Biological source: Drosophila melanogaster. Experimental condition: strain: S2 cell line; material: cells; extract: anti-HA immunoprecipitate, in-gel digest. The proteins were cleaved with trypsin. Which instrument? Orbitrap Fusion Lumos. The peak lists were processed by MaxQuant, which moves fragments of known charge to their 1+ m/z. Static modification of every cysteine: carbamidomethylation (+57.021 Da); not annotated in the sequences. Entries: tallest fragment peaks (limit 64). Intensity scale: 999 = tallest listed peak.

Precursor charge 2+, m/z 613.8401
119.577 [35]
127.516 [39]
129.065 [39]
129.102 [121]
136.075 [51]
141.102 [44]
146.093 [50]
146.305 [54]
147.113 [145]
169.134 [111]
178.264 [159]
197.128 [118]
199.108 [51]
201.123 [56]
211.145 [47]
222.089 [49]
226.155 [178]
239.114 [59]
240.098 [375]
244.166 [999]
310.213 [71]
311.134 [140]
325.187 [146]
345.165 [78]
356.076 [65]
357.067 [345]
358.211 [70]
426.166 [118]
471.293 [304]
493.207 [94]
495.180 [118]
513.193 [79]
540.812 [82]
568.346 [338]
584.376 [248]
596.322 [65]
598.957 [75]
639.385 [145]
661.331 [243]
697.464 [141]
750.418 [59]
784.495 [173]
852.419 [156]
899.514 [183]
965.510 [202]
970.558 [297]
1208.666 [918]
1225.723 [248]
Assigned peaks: 147.11 (y1), 244.17 (y2), 471.29 (y5), 584.38 (y6), 697.46 (y7), 784.50 (y8), 899.51 (y9), 970.56 (y10), 129.10 (y1-18), 226.16 (y2-18), 540.81 (y11-18^2), 239.11 (b2-18), 240.10 (b2-17), 311.13 (b3-17), 426.17 (b4-17), 513.19 (b5-17), 852.42 (b9-18), 965.51 (b10-18), 201.12 (internal SL), 211.15 (internal LP), 325.19 (internal GGLP)
Proposed sequence: QQADSLLGGLPK
Est. probability: 99%
Mass error: -0.8 ppm
Intensity explained: 53%
Cleavages seen: 8 of 11
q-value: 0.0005
Residues whose order the peaks leave open: G8-L10